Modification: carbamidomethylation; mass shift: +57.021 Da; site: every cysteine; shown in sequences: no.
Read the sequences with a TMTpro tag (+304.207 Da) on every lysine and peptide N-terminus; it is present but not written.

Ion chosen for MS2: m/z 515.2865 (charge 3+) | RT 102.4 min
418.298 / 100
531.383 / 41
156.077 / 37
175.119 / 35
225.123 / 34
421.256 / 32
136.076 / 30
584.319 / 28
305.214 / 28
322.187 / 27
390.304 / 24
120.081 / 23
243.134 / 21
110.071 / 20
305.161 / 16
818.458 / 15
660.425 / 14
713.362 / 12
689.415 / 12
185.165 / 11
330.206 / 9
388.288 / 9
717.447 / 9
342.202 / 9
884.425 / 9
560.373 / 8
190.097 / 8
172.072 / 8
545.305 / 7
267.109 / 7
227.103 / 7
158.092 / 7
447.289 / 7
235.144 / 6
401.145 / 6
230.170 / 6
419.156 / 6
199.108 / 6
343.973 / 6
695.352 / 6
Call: LLEGNEYVFR, 99%
Chemical formula: C65[13C]7H111N15[15N]2O20 | Precursor error: +0.6 ppm | Bond coverage: 9 of 9 | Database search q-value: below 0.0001 | Measured neutral mass: 1542.838 Da
Annotation:
- 175.119: y(1) +R
- 322.187: y(2) +F
- 421.256: y(3) +V
- 584.319: y(4) +Y
- 713.362: y(5) +E
- 884.425: y(7) +GN
- 418.298: b(1) +L
- 531.383: b(2) +L
- 660.425: b(3) +E
- 717.447: b(4) +G
- 158.092: y(1)-NH3
- 305.161: y(2)-NH3
- 695.352: y(5)-H2O
- 390.304: a(1)
- 172.072: internal GN
- 225.123: internal LE-H2O
- 243.134: internal LE
- 120.081: immonium F
- 136.076: immonium Y
- 305.214: whole tag

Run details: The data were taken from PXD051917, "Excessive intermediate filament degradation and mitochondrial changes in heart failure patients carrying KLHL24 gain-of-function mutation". Source organism: Homo sapiens. Protease used: trypsin. These are HCD spectra acquired on Orbitrap Exploris 480.